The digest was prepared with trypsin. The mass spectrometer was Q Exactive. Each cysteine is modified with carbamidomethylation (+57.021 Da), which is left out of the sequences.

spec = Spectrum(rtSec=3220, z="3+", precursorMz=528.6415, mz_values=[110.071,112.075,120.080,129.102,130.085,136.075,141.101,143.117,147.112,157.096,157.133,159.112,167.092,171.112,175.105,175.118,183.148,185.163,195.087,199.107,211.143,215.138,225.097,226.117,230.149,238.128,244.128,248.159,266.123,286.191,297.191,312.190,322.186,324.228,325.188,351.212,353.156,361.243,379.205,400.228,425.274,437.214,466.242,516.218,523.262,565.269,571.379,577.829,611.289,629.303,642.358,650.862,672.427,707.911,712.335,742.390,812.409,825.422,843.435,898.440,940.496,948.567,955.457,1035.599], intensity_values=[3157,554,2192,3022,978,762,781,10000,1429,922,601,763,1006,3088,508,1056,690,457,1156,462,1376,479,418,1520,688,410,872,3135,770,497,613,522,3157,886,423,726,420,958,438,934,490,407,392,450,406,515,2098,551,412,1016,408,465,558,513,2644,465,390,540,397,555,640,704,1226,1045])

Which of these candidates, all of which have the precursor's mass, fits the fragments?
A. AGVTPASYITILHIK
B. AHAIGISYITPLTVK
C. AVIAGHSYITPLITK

The answer is C. In terms of matched b and y ions, the counts are 1 for A, 1 for B and 10 for C.

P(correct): 99%
Fragment annotation: 143.117 = a2+ | 110.071 = imm(H) | 248.159 = y2+ | 171.112 = b2+ | 129.102 = y1-H2O+ | 571.379 = y5+ | 147.112 = y1+ | 211.143 = int(PL) | 195.087 = int(GH) | 1035.599 = y9+ | 167.092 = int(GH-CO) | 130.085 = y1-NH3+ | 361.243 = y3+ | 324.228 = int(PLI) | 266.123 = int(AGH) | 136.075 = imm(Y) | 948.567 = y8+ | 183.148 = int(PL-CO) | 230.149 = y2-H2O+ | 672.427 = y6+ | 577.829 = y10-H2O++ | 312.190 = int(ITP) | 286.191 = y5++ | 425.274 = int(ITPL) | 215.138 = int(IT) | 650.862 = y12++ | 199.107 = int(TP) | 379.205 = int(IAGH) | 353.156 = int(AGHS) | 225.097 = int(HS) | 642.358 = y12-NH3++